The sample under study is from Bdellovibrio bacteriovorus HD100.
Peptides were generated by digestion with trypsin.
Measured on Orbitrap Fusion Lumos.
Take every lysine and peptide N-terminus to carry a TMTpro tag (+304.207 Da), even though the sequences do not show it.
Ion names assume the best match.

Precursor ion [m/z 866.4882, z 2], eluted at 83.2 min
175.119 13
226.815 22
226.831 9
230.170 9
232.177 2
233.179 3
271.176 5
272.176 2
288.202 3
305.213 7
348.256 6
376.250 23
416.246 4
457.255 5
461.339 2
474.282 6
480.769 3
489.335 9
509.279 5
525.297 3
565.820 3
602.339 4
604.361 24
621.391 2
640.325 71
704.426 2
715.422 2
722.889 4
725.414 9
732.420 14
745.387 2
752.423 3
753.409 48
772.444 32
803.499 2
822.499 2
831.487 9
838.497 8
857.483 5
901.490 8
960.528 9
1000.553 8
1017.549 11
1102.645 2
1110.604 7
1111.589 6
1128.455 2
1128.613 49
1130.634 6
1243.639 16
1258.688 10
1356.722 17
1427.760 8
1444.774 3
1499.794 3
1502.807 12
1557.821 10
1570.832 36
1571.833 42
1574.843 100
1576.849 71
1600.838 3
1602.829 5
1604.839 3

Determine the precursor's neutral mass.
A neutral mass of 1730.962 Da follows from (m/z − 1.00728) × 2.

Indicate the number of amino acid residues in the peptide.
Residue count: 12.

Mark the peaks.
y9 1128.613
y6 772.444
b3 604.361
b1 376.250
y11 1356.722
y10 1243.639
b4 732.420
y1 175.119
b7 1017.549
b9 1258.688
b6 960.528
b2 489.335
b5 831.487
y8 1000.553
y7 901.490
cleaved tag 305.213
y9-H2O 1110.604
b8 1130.634
y3 474.282
y9-NH3 1111.589
a1 348.256
p-H2O^2 857.483
y3-NH3 457.255
y2-NH3 271.176
y4 602.339
b10 1444.774
y2 288.202
a8 1102.645
y5 715.422
a2 461.339
a4 704.426

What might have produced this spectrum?
ALDQVEGLQWIR
Estimated confidence: 99%

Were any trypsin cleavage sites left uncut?
No, none.